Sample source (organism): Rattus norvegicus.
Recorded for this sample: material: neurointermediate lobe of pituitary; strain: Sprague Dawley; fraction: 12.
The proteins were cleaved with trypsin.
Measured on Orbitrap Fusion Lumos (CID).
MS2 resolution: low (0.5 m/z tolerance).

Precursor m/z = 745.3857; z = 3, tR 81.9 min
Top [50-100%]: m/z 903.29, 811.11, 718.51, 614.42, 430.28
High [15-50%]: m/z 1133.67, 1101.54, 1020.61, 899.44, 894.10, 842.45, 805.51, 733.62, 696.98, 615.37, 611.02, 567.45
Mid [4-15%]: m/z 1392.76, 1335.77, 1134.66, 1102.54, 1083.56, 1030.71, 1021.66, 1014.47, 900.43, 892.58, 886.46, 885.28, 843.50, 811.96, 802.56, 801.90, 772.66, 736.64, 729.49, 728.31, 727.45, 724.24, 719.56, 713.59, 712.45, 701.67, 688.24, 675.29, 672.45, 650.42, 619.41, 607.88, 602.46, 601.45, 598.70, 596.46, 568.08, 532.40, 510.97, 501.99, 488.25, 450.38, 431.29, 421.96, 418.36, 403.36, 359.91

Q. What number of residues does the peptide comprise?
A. Length: 19 residues.

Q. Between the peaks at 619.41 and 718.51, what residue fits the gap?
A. The difference is 99.10, which corresponds to valine (V), residue mass 99.07.

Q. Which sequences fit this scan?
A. (tmtpro)-INSVSSQLSDGPMPSPSAR, probability 99%

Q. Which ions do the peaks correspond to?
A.
| m/z | ion |
|---|---|
| 403.36 | b5²⁺ |
| 418.36 | b1 |
| 421.96 | y8²⁺ |
| 430.28 | y4 |
| 431.29 | y4+i |
| 450.38 | y9²⁺ |
| 510.97 | b7²⁺ |
| 532.40 | b2 |
| 567.45 | b8²⁺ |
| 601.45 | b3-H2O |
| 607.88 | y12²⁺ |
| 611.02 | b9²⁺ |
| 614.42 | y6 |
| 615.37 | y6+i |
| 619.41 | b3 |
| 696.98 | b11²⁺ |
| 718.51 | b4 |
| 719.56 | b4+i |
| 727.45 | y7-H2O |
| 728.31 | y7-H2O+i |
| 736.64 | b12-H2O²⁺ |
| 801.90 | b13-H2O²⁺ |
| 805.51 | b5 |
| 811.11 | b13²⁺ |
| 842.45 | y8 |
| 843.50 | y8+i |
| 892.58 | b6 |
| 894.10 | b15-H2O²⁺ |
| 899.44 | y9 |
| 900.43 | y9+i |
| 903.29 | b15²⁺ |
| 1014.47 | y10 |
| 1020.61 | b7 |
| 1021.66 | b7+i |
| 1030.71 | b18²⁺ |
| 1083.56 | y11-H2O |
| 1101.54 | y11 |
| 1102.54 | y11+i |
| 1133.67 | b8 |
| 1134.66 | b8+i |
| 1335.77 | b10 |
| 1392.76 | b11 |

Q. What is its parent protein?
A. Receptor-type tyrosine-protein phosphatase N2 (Ptprn2, Q63475), residues 679 to 697.

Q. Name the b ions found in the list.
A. b1, b2, b3, b4, b5, b6, b7, b8, b9, b10, b11, b13, b15 and b18.

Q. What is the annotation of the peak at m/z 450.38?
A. m/z 450.38 is identified as y9²⁺, representing the last 9 residues (GPMPSPSAR), charge 2+.

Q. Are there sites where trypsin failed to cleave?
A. None present.